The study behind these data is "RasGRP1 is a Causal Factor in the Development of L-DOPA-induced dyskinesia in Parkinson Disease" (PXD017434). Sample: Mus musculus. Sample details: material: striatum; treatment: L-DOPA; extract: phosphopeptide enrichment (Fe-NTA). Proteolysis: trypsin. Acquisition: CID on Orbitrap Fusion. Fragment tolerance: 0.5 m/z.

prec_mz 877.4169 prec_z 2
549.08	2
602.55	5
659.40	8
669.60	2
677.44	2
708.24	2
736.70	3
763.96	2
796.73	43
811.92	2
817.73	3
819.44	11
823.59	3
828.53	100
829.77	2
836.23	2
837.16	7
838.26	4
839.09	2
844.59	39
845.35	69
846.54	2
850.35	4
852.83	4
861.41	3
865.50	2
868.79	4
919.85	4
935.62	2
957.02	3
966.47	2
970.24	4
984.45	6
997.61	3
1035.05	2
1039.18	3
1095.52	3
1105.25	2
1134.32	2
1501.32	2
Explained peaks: 602.55: y3 +PEK[TMT6plex]; 659.40: y4 +G; 935.62: y6 +FE; 819.44: b4; 966.47: b5 +F; 1095.52: b6 +E; 997.61: b6-98; 828.53: precursor-98(2+)
ID: [TMT6plex]-M[Oxidation]QFS[Phospho]FEGPEK[TMT6plex] (0.90)
Calculated mass: 1752.8200 Da
Bonds covered: 4 of 9
Measured neutral mass: 1752.819 Da
Order not shown by the fragments: M1-S4, P8-K10